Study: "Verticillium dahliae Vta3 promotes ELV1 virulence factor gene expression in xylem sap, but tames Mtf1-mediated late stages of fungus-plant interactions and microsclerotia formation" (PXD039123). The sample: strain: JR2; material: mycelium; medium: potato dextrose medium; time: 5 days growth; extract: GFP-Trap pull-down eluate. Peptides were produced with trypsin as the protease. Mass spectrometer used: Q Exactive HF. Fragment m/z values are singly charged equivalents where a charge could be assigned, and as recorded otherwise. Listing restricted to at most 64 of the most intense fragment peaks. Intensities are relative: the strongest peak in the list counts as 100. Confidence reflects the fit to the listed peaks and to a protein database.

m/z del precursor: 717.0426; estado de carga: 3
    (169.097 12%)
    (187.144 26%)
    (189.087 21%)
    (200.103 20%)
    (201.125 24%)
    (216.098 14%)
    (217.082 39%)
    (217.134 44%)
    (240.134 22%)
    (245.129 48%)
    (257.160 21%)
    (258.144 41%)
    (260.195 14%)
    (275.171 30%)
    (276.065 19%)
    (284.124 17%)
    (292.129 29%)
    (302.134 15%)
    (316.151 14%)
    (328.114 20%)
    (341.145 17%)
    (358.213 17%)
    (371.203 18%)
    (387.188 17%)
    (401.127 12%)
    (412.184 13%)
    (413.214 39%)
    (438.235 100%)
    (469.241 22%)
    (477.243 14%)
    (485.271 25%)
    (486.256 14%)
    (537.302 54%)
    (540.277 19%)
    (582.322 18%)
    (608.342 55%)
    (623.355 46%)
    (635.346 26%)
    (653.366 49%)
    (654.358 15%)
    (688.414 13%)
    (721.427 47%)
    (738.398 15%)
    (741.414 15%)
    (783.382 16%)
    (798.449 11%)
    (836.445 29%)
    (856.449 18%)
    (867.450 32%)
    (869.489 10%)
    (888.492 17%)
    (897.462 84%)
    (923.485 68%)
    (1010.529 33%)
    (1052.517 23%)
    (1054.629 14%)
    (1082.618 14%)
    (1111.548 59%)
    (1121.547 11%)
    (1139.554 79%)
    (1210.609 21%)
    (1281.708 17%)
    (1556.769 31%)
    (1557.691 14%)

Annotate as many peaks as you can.
275.171,y2 +QK
438.235,y3 +Y
537.302,y4 +V
608.342,y5 +A
721.427,y6 +L
836.445,y7 +D
923.485,y8 +S
1052.517,y9 +E
1139.554,y10 +S
869.489,y15^2+
169.097,b2 +AP
412.184,b4 +NE
540.277,b5 +K
653.366,b6 +I
856.449,b16^2+
257.160,y2-H2O
258.144,y2-NH3
1121.547,y10-H2O
635.346,b6-H2O
316.151,internal SDL
341.145,internal PNE
358.213,internal IPF
387.188,internal SDLA
469.241,internal PNEK
485.271,internal NEKI
582.322,internal PNEKI

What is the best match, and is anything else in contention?
APNEKIPFISESDLAVYQK
How sure: very high
Could also be: none close

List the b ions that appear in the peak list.
b2, b4, b5, b6 and b16.